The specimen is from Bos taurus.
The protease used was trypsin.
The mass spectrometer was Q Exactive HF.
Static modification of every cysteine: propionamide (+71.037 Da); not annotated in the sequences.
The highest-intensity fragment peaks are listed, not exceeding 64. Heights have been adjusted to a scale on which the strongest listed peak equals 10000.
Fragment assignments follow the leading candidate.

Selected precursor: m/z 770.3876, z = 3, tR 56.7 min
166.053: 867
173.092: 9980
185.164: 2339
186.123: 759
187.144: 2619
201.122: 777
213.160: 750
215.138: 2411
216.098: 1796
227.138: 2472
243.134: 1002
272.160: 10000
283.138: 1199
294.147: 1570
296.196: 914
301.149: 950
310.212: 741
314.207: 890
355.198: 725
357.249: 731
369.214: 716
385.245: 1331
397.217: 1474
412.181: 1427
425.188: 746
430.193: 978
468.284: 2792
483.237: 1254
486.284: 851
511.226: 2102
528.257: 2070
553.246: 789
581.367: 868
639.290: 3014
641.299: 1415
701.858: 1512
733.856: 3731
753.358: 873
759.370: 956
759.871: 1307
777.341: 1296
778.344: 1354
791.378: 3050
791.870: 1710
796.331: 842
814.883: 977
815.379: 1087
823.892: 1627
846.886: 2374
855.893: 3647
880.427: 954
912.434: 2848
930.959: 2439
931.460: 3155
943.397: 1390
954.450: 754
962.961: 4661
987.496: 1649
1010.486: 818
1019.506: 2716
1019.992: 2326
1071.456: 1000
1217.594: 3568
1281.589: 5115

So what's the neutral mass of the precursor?
Subtract 1.00728 from the m/z and multiply the result by 3: 2308.141 Da.

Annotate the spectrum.
* 294.147 = y2
* 425.188 = y3
* 553.246 = y4
* 796.331 = y6
* 943.397 = y7
* 1071.456 = y8
* 1281.589 = y10
* 641.299 = y10(2+)
* 733.856 = y12(2+)
* 791.378 = y13(2+)
* 855.893 = y14(2+)
* 912.434 = y15(2+)
* 962.961 = y16(2+)
* 1019.506 = y17(2+)
* 173.092 = b2
* 272.160 = b3
* 385.245 = b4
* 486.284 = b5
* 1217.594 = y10-CH4SO
* 701.858 = y12-CH4SO(2+)
* 759.370 = y13-CH4SO(2+)
* 823.892 = y14-CH4SO(2+)
* 846.886 = y14-H2O(2+)
* 930.959 = y16-CH4SO(2+)
* 954.450 = y16-NH3(2+)
* 987.496 = y17-CH4SO(2+)
* 1010.486 = y17-H2O(2+)
* 468.284 = b5-H2O
* 581.367 = b6-H2O
* 357.249 = a4
* 185.164 = int. VI-CO
* 186.123 = int. GK
* 187.144 = int. IT-CO
* 213.160 = int. VI
* 215.138 = int. IT
* 243.134 = int. IE
* 296.196 = int. VIT-H2O
* 301.149 = int. N(+0.98)GK
* 314.207 = int. VIT
* 430.193 = int. EN(+0.98)GK
* 759.871 = y13-CH4SO(2+) isotope
* 931.460 = y16-CH4SO(2+) isotope

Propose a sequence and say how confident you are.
{"TAVITIEN(+0.98)GKPIQFNEQMM(+15.99)K": "good", "TAVITIEN(+0.98)GKPIQFNEQM(+15.99)MK": "speculative"}
These differ only in where the modification sits.

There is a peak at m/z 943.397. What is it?
The identity of the m/z 943.397 peak is y7: the last 7 residues (FNEQMMK), charge 1+.

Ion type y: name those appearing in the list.
y2, y3, y4, y6, y7, y8, y10, y12, y13, y14, y15, y16 and y17.

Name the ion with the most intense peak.
Peak at m/z 272.160, assigned b3: the first 3 residues (TAV), charge 1+.

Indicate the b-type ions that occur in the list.
b2, b3, b4 and b5.